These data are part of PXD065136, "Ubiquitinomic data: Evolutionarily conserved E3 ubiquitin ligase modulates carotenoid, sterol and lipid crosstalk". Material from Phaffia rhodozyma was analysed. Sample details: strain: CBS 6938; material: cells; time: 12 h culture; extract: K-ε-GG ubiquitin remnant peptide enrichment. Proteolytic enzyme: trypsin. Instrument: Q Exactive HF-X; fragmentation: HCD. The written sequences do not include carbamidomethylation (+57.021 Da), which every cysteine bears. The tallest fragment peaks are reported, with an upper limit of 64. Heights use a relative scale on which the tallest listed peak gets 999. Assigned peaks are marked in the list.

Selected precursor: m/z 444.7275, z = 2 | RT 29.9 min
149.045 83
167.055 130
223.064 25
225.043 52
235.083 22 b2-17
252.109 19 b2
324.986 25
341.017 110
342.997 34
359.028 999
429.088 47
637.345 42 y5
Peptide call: NHPFFAR (0.60)
Measured neutral mass: 887.440 Da